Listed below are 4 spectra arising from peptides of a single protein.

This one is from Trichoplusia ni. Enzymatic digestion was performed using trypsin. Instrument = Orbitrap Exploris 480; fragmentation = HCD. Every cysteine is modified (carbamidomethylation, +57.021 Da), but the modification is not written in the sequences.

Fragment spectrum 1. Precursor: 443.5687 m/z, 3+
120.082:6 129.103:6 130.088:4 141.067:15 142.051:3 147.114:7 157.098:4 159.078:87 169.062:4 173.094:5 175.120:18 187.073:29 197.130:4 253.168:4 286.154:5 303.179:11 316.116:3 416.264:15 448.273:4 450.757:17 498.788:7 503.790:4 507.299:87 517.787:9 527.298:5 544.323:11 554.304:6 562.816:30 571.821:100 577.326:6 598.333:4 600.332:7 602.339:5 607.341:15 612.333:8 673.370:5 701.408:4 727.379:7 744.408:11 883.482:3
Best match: DAELRAEQLQR
Match probability: 0.99
Could also be: none
Peak assignments:
- 571.821: y9++
- 507.299: y8++
- 159.078: a2
- 562.816: y9-H2O++
- 187.073: b2
- 175.120: y1
- 450.757: y7++
- 416.264: y3
- 607.341: y10++
- 544.323: y4
- 744.408: y6
- 303.179: y2
- 498.788: y8-NH3++
- 727.379: y6-NH3
- 286.154: y2-NH3
- 673.370: y5
- 527.298: y4-NH3
- 598.333: y10-H2O++
- 169.062: b2-H2O
- 883.482: y7-NH3
- 316.116: b3

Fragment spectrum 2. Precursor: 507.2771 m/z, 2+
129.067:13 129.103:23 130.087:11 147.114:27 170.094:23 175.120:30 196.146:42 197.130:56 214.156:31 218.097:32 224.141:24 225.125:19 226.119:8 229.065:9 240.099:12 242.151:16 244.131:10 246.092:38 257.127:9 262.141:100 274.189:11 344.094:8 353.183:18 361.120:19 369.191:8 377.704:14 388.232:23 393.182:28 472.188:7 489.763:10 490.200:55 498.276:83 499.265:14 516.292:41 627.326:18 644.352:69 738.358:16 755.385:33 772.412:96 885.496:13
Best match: QLQQQNVR
Match probability: 0.99
Could also be: none
Peak assignments:
- 772.412: y6
- 644.352: y5
- 516.292: y4
- 755.385: y6-NH3
- 214.156: a2
- 175.120: y1
- 224.141: b2-H2O
- 388.232: y3
- 225.125: b2-NH3
- 627.326: y5-NH3
- 353.183: b3-NH3
- 242.151: b2
- 499.265: y4-NH3
- 885.496: y7
- 274.189: y2
- 257.127: internal QQ

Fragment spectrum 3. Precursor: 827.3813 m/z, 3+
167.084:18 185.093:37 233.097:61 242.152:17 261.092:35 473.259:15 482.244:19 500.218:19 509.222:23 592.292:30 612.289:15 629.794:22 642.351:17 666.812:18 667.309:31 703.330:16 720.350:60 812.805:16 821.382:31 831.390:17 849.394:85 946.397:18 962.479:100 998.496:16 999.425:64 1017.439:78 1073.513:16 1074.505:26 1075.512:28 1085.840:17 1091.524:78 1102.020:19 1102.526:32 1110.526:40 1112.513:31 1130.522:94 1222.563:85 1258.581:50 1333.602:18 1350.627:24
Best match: EMAEERAEALQMELEQCREK
Match probability: 0.99
Could also be: none
Peak assignments:
- 962.479: y7
- 1130.522: b10
- 849.394: y6
- 1222.563: y9
- 1017.439: b9
- 1091.524: y8
- 999.425: b9-H2O
- 233.097: a2
- 720.350: y5
- 1258.581: b11
- 1110.526: y18++
- 261.092: b2
- 1102.526: a10
- 821.382: p-H2O+++
- 1112.513: b10-H2O
- 592.292: y4
- 1075.512: y8-NH3 iso1
- 1074.505: y8-NH3
- 1350.627: y10
- 509.222: b9++
- 629.794: b11++
- 500.218: b9-H2O++
- 1102.020: y18-NH3++
- 1333.602: y10-NH3
- 666.812: y10-H2O++
- 946.397: b8
- 831.390: y6-H2O
- 242.152: internal LQ
- 703.330: y5-NH3
- 1073.513: y8-H2O

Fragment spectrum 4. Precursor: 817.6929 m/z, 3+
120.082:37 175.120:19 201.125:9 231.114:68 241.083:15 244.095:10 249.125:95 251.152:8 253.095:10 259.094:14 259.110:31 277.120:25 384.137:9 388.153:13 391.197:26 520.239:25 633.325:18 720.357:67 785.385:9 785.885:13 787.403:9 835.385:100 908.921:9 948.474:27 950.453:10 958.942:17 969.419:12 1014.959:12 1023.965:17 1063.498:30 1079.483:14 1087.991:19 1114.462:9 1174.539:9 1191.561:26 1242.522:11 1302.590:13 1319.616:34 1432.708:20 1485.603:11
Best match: EFEETMDHLQQDIDSLESER
Match probability: 0.99
Could also be: none
Peak assignments:
- 835.385: y7
- 249.125: a2
- 720.357: y6
- 120.082: F immonium
- 1319.616: y11
- 259.110: b2-H2O
- 1063.498: y9
- 948.474: y8
- 1191.561: y10
- 391.197: y3
- 520.239: y4
- 277.120: b2
- 1432.708: y12
- 175.120: y1
- 1087.991: y18++
- 633.325: y5
- 958.942: y16++
- 241.083: internal EE-H2O
- 259.094: internal EE
- 1079.483: y18-NH3++
- 388.153: b3-H2O
- 1302.590: y11-NH3
- 785.885: y13++ iso1
- 1014.959: y17-NH3++
- 1485.603: b12-H2O
- 1242.522: b10-H2O
- 244.095: internal QD
- 253.095: internal DH
- 201.125: internal SL
- 1174.539: y10-NH3
- 785.385: y13++
- 384.137: internal MDH
- 1114.462: b9-H2O
- 251.152: internal HL

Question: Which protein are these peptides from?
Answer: Dynactin subunit 1 (LOC113492373, A0A7E5VBP3).

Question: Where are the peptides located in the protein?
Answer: EMAEERAEALQMELEQCREK (307-326), QLQQQNVR (363-370), DAELRAEQLQR (1007-1017), EFEETMDHLQQDIDSLESER (1032-1051).

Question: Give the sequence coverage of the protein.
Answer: Sequence coverage is 5% (59 of 1127 residues).